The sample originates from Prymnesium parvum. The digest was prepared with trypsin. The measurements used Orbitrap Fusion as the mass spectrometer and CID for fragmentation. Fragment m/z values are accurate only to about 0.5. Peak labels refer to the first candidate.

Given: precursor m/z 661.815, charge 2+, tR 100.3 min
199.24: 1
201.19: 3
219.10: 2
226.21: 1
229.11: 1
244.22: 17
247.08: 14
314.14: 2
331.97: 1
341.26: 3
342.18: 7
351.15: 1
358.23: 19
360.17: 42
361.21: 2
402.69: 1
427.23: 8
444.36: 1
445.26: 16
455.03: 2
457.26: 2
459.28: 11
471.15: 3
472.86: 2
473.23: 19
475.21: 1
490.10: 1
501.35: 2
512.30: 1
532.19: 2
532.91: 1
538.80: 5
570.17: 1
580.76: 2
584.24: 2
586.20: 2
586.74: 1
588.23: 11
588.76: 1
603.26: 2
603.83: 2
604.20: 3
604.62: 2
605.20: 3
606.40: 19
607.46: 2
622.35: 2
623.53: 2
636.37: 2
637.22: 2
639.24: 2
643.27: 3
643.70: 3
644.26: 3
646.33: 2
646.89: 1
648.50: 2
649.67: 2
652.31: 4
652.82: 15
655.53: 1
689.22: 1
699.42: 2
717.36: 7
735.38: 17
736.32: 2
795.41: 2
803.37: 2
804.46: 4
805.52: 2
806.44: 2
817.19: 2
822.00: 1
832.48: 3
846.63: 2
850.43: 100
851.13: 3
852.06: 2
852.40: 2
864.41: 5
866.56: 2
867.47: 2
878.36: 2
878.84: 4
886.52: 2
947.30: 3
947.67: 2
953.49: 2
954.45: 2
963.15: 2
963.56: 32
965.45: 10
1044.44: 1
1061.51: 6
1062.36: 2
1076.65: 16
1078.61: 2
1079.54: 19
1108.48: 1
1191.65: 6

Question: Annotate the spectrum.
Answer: 244.22 y2 | 358.23 y3 | 459.28 y4 | 606.40 y5 | 735.38 y6 | 850.43 y7 | 963.56 y8 | 1076.65 y9 | 538.80 y9^2 | 1191.65 y10 | 247.08 b2 | 360.17 b3 | 473.23 b4 | 588.23 b5 | 864.41 b7 | 965.45 b8 | 1079.54 b9 | 341.26 y3-NH3 | 832.48 y7-H2O | 342.18 b3-H2O | 1061.51 b9-H2O | 445.26 a4 | 652.82 precursor-H2O^2 | 361.21 b3 M+1 | 607.46 y5 M+1 | 736.32 y6 M+1 | 1062.36 b9-H2O M+1

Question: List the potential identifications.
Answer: {"MDLIDEFTNPK": "99%"}

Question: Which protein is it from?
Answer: phenylalanine--tRNA ligase (AB1Y20_018735, A0AB34JSA5), residues 384 to 394.

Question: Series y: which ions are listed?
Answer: y2, y3, y4, y5, y6, y7, y8, y9 and y10.

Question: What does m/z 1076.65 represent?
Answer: At m/z 1076.65 the ion is y9, which denotes the last 9 residues (LIDEFTNPK), charge 1+.

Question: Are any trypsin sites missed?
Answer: Zero missed sites.